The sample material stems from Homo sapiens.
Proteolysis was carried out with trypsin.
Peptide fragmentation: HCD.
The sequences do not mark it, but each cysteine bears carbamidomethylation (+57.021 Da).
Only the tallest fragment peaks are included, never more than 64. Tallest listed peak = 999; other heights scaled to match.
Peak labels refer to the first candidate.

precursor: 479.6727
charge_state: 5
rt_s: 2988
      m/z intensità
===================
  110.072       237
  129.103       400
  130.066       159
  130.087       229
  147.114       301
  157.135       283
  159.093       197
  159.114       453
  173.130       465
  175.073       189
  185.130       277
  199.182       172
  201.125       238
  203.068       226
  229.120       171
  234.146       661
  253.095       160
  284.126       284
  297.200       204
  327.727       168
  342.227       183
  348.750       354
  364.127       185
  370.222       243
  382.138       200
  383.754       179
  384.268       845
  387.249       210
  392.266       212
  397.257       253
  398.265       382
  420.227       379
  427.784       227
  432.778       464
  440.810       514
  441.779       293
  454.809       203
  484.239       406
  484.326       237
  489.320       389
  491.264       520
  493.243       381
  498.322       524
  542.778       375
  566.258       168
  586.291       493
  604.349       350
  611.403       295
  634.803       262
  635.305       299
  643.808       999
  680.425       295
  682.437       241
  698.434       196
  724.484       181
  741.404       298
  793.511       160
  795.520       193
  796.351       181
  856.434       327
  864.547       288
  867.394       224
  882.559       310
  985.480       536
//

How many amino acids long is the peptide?
21 residues.

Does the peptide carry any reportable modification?
No, there is none to report.

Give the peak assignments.
y1 +K 147.114, y2 +S 234.146, y3 +W 420.227, y4 +A 491.264, y5 +L 604.349, y6 +H 741.404, y7 +D 856.434, y8 +E 985.480, y8++ 493.243, y9++ +V 542.778, y10++ +S 586.291, y11++ +D 643.808, b3 +RNV 370.222, b4 +K 498.322, b5 +L 611.403, b6 +I 724.484, b7 +A 795.520, b7++ 398.265, b8++ +L 454.809, y1-H2O 129.103, y1-NH3 130.087, y8-H2O++ 484.239, y11-H2O++ 634.803, b5-H2O++ 297.200, b9-H2O++ 489.320, a3 342.227, int IA-CO 157.135, int LS-CO 173.130, int DS-CO 175.073, int IA 185.130, int LS 201.125, int DS 203.068, int ID 229.120, int DH 253.095, int EDH-H2O 364.127, int EDH 382.138, Imm-H 110.072, Imm-W 159.093, y11-H2O++ isotope 635.305

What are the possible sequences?
RNVKLIALSIDSVEDHLAWSK
Conf.: 99%

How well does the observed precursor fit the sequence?
Theoretical m/z = 479.6686, thus error = +8.5 ppm.